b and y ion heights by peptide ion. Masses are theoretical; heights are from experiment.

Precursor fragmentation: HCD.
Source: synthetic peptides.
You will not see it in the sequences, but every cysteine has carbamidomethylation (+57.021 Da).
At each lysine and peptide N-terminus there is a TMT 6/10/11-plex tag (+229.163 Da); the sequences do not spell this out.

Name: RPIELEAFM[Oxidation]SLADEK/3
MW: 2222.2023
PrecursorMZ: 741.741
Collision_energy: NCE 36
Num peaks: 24
298.708 1 b3^2
363.229 20 b4^2
376.276 57 y1
386.271 17 b1
419.771 8 b5^2
484.292 73 b6^2
505.318 88 y2
519.811 81 b7^2
593.345 70 b8^2
596.408 2 b3
620.345 69 y3
666.863 37 b9^2
691.382 100 y4
710.379 20 b10^2
725.451 8 b4
766.921 3 b11^2
802.439 2 b12^2
804.466 19 y5
838.535 3 b5
859.953 2 b13^2
891.498 28 y6
967.577 17 b6
1038.615 15 b7
1185.683 7 b8

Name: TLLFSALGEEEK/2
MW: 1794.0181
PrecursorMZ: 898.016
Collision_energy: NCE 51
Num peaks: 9
331.218 100 b1
376.276 12 y1
444.302 57 b2
505.318 4 y2
557.386 25 b3
634.361 2 y3
704.454 8 b4
791.486 4 b5
820.425 1 y5

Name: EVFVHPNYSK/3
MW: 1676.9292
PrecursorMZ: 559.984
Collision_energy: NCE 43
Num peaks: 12
359.213 28 b1
376.276 25 y1
421.242 3 b5^2
458.281 48 b2
463.308 35 y2
526.790 2 b7^2
605.350 100 b3
626.371 27 y3
704.418 49 b4
740.414 26 y4
837.467 20 y5
841.477 5 b5

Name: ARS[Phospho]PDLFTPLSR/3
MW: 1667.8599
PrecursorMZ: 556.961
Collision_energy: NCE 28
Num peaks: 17
175.119 9 y1
229.158 5 b2^2
236.648 2 y4^2
312.657 100 b3^2
418.697 86 b5^2
472.288 19 y4
475.239 24 b6^2
523.287 10 y9^2
548.773 12 b7^2
573.336 13 y5
599.297 3 b8^2
704.365 3 b10^2
720.404 17 y6
747.881 1 b11^2
833.488 24 y7
948.515 1 y8
1045.568 25 y9

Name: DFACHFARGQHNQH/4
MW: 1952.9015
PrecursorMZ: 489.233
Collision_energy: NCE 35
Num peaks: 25
156.077 100 y1
284.135 2 y2
345.197 29 b1
398.178 5 y3
411.199 10 y10^3
430.700 12 b5^2
464.543 5 y11^3
473.898 5 b10^3
474.231 16 y8^2
492.266 40 b2
504.234 3 b6^2
519.584 11 b11^3
537.245 3 y13^3
539.753 9 b7^2
547.766 29 y9^2
557.598 31 b12^3
563.303 49 b3
600.285 13 b13^3
616.295 16 y10^2
617.803 2 b8^2
646.314 5 b9^2
710.343 20 b10^2
723.333 34 b4
778.873 9 b11^2
835.894 5 b12^2

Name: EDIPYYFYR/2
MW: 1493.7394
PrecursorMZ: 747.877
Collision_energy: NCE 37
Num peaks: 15
175.119 36 y1
338.182 6 y2
359.213 14 b1
474.240 100 b2
485.251 4 y3
587.324 55 b3
648.314 5 y4
684.377 9 b4
811.377 4 y5
847.440 40 b5
908.430 41 y6
1010.503 21 b6
1021.514 63 y7
1136.541 13 y8
1157.572 7 b7

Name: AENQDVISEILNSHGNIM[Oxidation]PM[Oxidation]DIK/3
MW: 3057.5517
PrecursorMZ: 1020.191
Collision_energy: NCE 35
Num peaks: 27
301.207 20 b1
376.276 86 y1
430.250 21 b2
489.360 100 y2
544.293 14 b3
604.387 19 y3
672.351 14 b4
708.862 5 y10^2
751.422 2 y4
787.378 100 b5
848.475 48 y5
886.447 87 b6
890.457 12 b14^2
918.968 20 b15^2
975.990 45 b16^2
995.510 10 y6
999.531 86 b7
1032.532 20 b17^2
1086.563 26 b8
1106.049 6 b18^2
1215.605 93 b9
1222.637 6 y8
1279.659 10 y9
1328.690 48 b10
1441.774 27 b11
1555.817 21 b12
1642.849 13 b13

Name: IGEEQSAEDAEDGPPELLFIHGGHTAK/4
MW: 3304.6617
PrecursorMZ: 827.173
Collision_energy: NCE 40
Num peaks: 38
343.213 3 y4^2
343.254 41 b1
376.276 53 y1
400.235 4 y6^2
400.276 23 b2
447.313 45 y2
468.764 45 y7^2
525.306 9 y8^2
529.318 92 b3
548.361 53 y3
550.317 18 y13^3
582.668 5 y14^3
598.841 14 y9^2
655.383 14 y10^2
658.361 100 b4
685.419 24 y4
711.925 11 y11^2
742.441 31 y5
776.446 6 y12^2
786.419 81 b5
799.462 89 y6
824.972 16 y13^2
873.452 61 b6
902.009 6 y15^2
936.521 76 y7
944.489 31 b7
959.523 4 y16^2
1049.605 24 y8
1073.531 17 b8
1181.597 3 y20^2
1188.558 27 b9
1196.674 18 y9
1259.595 5 b10
1309.758 7 y10
1422.842 3 y11
1503.665 4 b12
1560.686 3 b13
1648.937 3 y13

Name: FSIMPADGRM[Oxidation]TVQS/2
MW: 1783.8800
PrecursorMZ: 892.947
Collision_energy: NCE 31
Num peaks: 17
234.108 7 y2
377.239 47 b1
464.271 42 b2
577.355 64 b3
602.821 13 b9^2
676.339 3 b10^2
708.395 100 b4
726.862 3 b11^2
776.397 6 b12^2
794.383 53 y7
840.426 26 b13^2
876.485 10 b6
991.512 76 b7
1077.499 26 y10
1208.540 12 y11
1321.624 3 y12
1408.656 7 y13

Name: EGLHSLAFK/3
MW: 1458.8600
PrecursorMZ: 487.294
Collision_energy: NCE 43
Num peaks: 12
333.692 30 b4^2
359.213 8 b1
376.276 30 y1
377.208 21 b5^2
416.234 48 b2
523.344 32 y2
529.318 100 b3
594.381 32 y3
666.377 5 b4
707.465 7 y4
753.409 2 b5
794.497 6 y5

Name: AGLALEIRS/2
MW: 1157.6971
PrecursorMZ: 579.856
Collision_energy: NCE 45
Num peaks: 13
262.151 10 y2
301.207 17 b1
358.229 25 b2
375.235 23 y3
471.313 57 b3
504.278 5 y4
542.350 100 b4
617.362 3 y5
655.434 31 b5
688.399 7 y6
784.477 18 b6
801.483 12 y7
858.504 11 y8